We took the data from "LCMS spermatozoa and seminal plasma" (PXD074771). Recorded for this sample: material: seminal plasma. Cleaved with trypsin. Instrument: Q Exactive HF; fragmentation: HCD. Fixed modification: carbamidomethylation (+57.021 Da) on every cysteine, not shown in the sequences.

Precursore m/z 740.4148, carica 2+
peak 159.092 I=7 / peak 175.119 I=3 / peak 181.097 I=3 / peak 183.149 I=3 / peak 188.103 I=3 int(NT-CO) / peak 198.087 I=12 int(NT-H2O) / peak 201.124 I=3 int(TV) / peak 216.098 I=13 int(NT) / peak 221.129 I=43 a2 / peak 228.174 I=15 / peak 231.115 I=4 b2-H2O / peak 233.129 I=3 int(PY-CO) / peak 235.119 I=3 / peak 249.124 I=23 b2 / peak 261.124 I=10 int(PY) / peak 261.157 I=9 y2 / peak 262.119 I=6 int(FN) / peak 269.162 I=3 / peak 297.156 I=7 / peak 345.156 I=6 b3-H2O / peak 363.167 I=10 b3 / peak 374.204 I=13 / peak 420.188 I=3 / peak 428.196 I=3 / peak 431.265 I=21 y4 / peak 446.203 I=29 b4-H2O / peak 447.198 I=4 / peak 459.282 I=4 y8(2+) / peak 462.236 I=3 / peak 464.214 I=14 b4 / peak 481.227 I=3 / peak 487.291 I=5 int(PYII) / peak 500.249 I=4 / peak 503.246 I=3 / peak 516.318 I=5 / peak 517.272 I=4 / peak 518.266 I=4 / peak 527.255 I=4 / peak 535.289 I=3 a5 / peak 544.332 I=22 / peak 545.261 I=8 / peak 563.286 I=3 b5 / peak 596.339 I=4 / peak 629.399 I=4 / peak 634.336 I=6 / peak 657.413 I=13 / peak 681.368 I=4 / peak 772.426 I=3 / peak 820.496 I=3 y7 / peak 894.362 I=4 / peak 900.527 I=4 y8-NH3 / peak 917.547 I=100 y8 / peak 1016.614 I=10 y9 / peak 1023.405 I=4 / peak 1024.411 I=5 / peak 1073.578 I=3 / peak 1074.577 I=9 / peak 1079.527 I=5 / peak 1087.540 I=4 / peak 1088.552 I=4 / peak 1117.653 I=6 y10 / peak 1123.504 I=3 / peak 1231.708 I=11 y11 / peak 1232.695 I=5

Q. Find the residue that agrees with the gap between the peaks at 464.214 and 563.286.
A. Taking the difference yields 99.072, in agreement with valine (V), residue mass 99.068.

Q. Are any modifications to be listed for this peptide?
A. Nope.

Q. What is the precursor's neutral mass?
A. Applying (m/z − 1.00728) × 2 yields 1478.815 Da.

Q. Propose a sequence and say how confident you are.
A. TFNTVPYIIGINK (high)
Apparently also in the isolation window: KAEPLGPWSQVEGMEDWEK/3 at m/z 739.35, with 462.236 (y3); 596.339 (b6); 894.362 (y7); 1023.405 (y8)